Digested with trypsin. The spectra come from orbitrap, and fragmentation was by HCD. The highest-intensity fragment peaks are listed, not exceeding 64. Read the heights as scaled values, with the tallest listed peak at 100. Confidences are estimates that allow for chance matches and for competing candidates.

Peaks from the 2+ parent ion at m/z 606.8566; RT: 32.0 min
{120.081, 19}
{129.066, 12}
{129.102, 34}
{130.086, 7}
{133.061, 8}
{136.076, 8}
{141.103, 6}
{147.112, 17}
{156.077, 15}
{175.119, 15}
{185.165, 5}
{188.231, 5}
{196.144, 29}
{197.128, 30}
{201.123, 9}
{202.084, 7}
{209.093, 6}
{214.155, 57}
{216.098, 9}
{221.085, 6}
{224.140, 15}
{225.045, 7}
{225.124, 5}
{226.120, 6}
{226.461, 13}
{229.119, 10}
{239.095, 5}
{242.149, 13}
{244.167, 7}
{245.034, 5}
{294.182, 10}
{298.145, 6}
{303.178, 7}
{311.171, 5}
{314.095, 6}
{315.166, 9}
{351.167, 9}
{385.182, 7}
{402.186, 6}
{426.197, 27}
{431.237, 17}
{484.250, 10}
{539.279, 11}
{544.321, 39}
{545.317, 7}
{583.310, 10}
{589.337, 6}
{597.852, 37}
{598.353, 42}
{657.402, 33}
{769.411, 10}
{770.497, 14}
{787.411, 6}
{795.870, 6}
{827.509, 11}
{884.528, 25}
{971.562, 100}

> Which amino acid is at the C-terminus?
Arginine, R.

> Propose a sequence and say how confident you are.
QISGGLLLQQR - secure

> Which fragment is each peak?
971.562 = y9; 214.155 = a2; 598.353 = prec-H2O++ isotope; 544.321 = y4; 597.852 = prec-H2O++; 657.402 = y5; 426.197 = b5-NH3; 884.528 = y8; 431.237 = y3; 175.119 = y1; 224.140 = b2-H2O; 770.497 = y6; 242.149 = b2; 827.509 = y7; 539.279 = b6-NH3; 201.123 = internal IS; 315.166 = internal ISGG; 202.084 = internal SGG; 303.178 = y2; 225.124 = b2-NH3; 311.171 = b3-H2O

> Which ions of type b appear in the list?
b2.

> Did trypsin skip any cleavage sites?
Missed sites: 0.